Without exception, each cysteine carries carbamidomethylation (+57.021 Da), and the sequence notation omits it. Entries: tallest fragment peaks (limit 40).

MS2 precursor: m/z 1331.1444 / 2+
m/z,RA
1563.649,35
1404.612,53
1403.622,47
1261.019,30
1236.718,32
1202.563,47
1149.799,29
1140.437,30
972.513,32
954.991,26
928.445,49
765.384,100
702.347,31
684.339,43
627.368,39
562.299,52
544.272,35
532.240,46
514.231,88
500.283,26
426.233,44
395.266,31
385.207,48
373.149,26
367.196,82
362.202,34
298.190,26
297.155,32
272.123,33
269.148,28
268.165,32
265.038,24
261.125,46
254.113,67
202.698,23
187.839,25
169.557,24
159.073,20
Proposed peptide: (+42.01)-TQLM(+15.99)IGLGVSSISDSWYGFAQNTK - 40%
Assignments:
- 362.202: y3
- 765.384: y7
- 928.445: y8
- 1403.622: y12
- 272.123: b2
- 385.207: b3
- 532.240: b4
- 702.347: b6
- 544.272: y5-NH3
- 254.113: b2-H2O
- 367.196: b3-H2O
- 514.231: b4-H2O
- 684.339: b6-H2O
- 261.125: internal-LM(+15.99)

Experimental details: In terms of species, the sample is from Flavobacterium johnsoniae UW101. Conditions of this sample: strain: UW101; material: soluble fraction; extract: SDS-PAGE gel bands, trypsin digest. The protein sample was treated with trypsin for digestion. The instrument was Orbitrap Fusion Lumos.